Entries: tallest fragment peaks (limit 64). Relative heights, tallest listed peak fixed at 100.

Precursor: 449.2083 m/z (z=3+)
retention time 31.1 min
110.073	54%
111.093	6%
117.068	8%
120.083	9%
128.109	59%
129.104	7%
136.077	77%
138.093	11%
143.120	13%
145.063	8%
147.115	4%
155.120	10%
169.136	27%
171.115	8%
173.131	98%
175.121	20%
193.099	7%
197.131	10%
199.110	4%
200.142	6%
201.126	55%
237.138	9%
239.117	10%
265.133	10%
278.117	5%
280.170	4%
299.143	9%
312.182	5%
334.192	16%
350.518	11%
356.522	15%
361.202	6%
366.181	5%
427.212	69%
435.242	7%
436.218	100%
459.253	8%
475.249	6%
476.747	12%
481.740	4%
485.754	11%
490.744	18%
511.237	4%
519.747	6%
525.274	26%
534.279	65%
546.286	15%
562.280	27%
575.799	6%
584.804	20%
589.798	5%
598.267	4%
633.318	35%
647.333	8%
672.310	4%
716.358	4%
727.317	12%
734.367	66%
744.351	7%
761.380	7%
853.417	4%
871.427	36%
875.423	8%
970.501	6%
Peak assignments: 136.077: immonium Y, 110.073: immonium H, 175.121: y(1), 546.286: y(4), 265.133: y(4)-NH3++, 120.083: immonium F, 117.068: a(2), 647.333: y(5), 875.423: y(7), 145.063: b(2), 459.253: y(3), 744.351: y(6)-NH3, 761.380: y(6), 519.747: y(8)++, 312.182: y(2), 511.237: y(8)-NH3++
Candidate: SGYYNNTSFHR [0.99]
Precursor error: +13.6 ppm; Intensity explained: 21%; Bonds covered: 9 of 10; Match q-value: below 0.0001; Residues whose order the peaks leave open: S1-G2

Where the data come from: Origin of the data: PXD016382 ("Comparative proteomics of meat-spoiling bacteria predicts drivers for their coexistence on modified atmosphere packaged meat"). Proteins were digested with trypsin. Note that the data were acquired on Q Exactive HF-X with HCD fragmentation.